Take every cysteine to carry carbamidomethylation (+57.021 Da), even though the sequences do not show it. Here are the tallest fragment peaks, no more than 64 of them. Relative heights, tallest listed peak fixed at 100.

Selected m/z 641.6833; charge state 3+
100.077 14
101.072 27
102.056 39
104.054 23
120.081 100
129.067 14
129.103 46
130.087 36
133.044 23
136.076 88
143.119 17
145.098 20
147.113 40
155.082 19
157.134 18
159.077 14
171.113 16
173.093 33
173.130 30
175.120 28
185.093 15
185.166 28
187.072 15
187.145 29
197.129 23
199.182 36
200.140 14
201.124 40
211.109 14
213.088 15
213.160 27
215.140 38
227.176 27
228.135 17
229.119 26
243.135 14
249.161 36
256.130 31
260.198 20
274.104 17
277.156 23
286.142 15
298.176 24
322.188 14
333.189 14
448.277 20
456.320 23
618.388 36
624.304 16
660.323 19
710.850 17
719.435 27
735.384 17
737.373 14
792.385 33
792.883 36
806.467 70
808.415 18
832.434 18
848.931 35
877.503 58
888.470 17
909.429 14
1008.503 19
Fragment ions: 147.113 y1+; 448.277 y4+; 618.388 y6+; 719.435 y7+; 806.467 y8+; 877.503 y9+; 173.093 b2+; 660.323 b7+; 129.103 y1-H2O+; 130.087 y1-NH3+; 155.082 b2-H2O+; 256.130 b3-H2O+; 145.098 a2+; 274.104 SN[Deamidated]A internal; 286.142 N[Deamidated]AV internal
Candidate peptides:
1) ATTLSN[Deamidated]AVSSLASTGLSLTK, probable, 90%
Formula: C81H143N21O32
Calculated monoisotopic mass: 1922.0208 Da
Matched intensity: 28%
Protein's organism: Homo sapiens
Neutral mass: 1922.028 Da
Order not fixed by the main ion series: A1-T2, T3-A7, V8-L11, G15-L16, S17-T19

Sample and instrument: Sample origin: Homo sapiens. Experimental condition: material: cells; extract: HLA class I bound peptides (immunoprecipitation); fraction: SCX fraction 1. The spectra were recorded with HCD fragmentation.